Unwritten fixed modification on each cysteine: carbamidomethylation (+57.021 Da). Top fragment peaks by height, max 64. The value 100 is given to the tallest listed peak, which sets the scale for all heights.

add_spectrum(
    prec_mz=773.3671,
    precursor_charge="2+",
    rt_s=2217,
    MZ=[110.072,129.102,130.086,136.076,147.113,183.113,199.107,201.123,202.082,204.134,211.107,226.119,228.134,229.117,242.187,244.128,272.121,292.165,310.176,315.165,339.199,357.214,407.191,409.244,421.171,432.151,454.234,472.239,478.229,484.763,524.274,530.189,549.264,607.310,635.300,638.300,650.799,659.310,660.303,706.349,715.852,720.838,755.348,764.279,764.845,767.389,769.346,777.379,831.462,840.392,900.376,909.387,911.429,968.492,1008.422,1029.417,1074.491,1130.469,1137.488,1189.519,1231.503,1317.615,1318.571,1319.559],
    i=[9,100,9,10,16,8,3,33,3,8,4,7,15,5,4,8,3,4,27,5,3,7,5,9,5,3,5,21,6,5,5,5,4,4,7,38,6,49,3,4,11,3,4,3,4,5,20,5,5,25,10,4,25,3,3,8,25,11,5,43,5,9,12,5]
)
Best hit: DIKDYAAMNDVYK, 0.99
Modifications: none; Molecular formula: C68H104N16O23S; Precursor error: +1.0 ppm; Matched intensity: 69%; Bond coverage: 11 of 12; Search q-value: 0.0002; Organism: Psylliodes chrysocephalus; Observed mass: 1544.720 Da
Peak annotations:
147.113: y1 +K
310.176: y2 +Y
409.244: y3 +V
524.274: y4 +D
840.392: y7 +AMN
911.429: y8 +A
1074.491: y9 +Y
1189.519: y10 +D
1317.615: y11 +K
659.310: y11²⁺
715.852: y12²⁺ +I
229.117: b2 +DI
357.214: b3 +K
472.239: b4 +D
635.300: b5 +Y
777.379: b7 +AA
1137.488: b10 +MND
129.102: y1-H2O
130.086: y1-NH3
292.165: y2-H2O
650.799: y11-NH3²⁺
211.107: b2-H2O
339.199: b3-H2O
454.234: b4-H2O
201.123: a2
607.310: a5
242.187: int IK
244.128: int KD
407.191: int KDY
421.171: int DYAA
432.151: int AMND
478.229: int KDYA
136.076: imm Y

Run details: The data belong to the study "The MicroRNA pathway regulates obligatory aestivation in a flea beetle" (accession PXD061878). organism=Psylliodes chrysocephalus. The sample: material: whole body, adult females (pool of 4). Proteins were digested with trypsin. Instrument: Q Exactive; fragmentation: HCD.